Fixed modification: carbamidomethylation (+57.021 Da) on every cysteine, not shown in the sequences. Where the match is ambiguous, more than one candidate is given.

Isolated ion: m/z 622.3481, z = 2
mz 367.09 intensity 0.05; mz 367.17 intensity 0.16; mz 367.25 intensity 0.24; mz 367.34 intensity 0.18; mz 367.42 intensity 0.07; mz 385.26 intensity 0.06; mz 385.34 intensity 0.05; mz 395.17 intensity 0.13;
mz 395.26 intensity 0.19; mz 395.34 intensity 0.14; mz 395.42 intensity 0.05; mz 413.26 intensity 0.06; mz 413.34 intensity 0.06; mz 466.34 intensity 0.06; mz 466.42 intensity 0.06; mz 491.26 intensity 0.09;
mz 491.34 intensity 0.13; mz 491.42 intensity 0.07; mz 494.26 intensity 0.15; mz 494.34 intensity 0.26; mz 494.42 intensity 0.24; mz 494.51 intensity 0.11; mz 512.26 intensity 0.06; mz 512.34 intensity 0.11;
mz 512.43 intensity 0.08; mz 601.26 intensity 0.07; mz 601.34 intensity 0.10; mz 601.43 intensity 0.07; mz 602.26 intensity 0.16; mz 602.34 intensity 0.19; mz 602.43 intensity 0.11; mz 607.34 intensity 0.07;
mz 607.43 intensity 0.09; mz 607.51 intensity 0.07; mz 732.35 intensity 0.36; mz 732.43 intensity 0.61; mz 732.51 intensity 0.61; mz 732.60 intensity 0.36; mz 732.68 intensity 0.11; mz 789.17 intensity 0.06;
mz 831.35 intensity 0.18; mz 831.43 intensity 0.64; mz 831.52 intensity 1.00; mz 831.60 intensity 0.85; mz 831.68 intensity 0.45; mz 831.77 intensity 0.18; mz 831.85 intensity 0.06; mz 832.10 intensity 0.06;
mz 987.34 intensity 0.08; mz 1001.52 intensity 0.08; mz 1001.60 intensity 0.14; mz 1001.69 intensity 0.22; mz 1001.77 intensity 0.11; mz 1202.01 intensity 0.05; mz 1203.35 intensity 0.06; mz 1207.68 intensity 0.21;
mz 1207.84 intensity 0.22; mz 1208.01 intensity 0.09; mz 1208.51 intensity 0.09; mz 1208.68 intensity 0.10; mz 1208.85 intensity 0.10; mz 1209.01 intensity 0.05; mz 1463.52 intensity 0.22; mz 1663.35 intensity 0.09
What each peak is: 367.17 y6++, 385.26 a4, 395.26 b4-H2O, 413.26 b4, 491.34 y4, 494.34 b5-H2O, 512.34 b5, 601.34 y5-H2O, 602.34 y5-NH3, 607.43 b6-H2O, 732.43 y6, 831.52 y7, 1001.69 y9
Best candidate: ELGIVLQNTEK
Reliability: 0.90
Modified residues: none
Chemical formula: C54H94N14O19
Share of listed intensity explained: 28%
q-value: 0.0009
Source protein: Dihydrolipoyl dehydrogenase (lpdA, A0AAE2EIN0)
Location: 194-204
Measured neutral mass: 1242.682 Da
Residues the ladder does not order: E1-L2, G3-I4, L6-Q7, N8-K11

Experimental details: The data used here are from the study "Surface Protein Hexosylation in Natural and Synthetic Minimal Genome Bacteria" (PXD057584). The study covers Mycoplasmoides genitalium G37 and Mycoplasma mycoides subsp. capri str. GM12. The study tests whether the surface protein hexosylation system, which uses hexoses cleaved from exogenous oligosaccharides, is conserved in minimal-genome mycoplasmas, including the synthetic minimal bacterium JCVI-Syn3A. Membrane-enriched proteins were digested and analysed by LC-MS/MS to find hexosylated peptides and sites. Stationary-phase cells grown in SP4 with maltose, PBS-washed, osmotically lysed, membranes pelleted at 36,000 x g; Rapigest, reduction/alkylation, trypsin/Lys-C digest, C18 cleanup; nanoLC C18 on Orbitrap Velos Pro, top-18 CID DDA. Sample conditions: strain: JCVI-Syn3A; material: membrane-enriched cell fraction; genotype: synthetic minimal genome; medium: SP4 medium with 3 mg/mL maltose; time: stationary phase; extract: trypsin/Lys-C digest, C18 cleanup. Proteins were subjected to digestion with trypsin. Instrument | LTQ Orbitrap Velos Pro. Expect fragment mass errors of up to 0.5 m/z.